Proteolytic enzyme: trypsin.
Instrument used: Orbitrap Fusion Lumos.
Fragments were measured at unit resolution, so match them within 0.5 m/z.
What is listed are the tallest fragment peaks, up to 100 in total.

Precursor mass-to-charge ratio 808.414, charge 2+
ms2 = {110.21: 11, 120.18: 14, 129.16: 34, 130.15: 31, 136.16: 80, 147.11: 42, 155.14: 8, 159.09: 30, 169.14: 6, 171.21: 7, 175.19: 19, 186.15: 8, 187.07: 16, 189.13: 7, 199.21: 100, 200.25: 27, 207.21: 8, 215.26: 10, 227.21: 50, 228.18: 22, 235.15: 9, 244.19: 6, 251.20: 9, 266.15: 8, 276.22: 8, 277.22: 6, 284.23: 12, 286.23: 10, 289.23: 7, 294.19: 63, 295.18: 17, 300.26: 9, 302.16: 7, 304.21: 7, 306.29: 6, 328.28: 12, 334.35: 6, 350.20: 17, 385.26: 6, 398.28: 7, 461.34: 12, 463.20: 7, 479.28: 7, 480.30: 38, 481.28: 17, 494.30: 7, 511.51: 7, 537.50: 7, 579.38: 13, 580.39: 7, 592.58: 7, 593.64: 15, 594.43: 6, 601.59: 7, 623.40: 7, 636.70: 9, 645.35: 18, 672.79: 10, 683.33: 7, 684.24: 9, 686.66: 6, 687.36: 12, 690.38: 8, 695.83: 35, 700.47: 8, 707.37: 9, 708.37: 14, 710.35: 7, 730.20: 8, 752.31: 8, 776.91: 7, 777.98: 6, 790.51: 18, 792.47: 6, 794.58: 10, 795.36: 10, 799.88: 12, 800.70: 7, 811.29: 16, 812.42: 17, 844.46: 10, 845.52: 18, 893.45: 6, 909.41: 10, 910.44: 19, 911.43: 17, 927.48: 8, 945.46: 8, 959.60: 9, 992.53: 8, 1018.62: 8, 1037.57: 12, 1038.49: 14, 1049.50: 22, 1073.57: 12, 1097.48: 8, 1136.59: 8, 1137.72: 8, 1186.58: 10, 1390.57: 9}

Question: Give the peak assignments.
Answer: y1 +K (147.11); y2 +F (294.19); y3 +W (480.30); y4 +V (579.38); y5 +Q (707.37); y6 +H (844.46); y9 2+ +ENN (601.59); b2 +IL (227.21); b3 +T (328.28); b8 (909.41); b9 +Q (1037.57); b10 +V (1136.59); y1-H2O (129.16); y2-H2O (276.22); y3-NH3 (463.20); y5-NH3 (690.38); a2 (199.21); a3 (300.26); immonium H (110.21); immonium F (120.18); immonium W (159.09)

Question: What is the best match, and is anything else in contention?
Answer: ILTSENNHQVWFK
Match probability: 0.99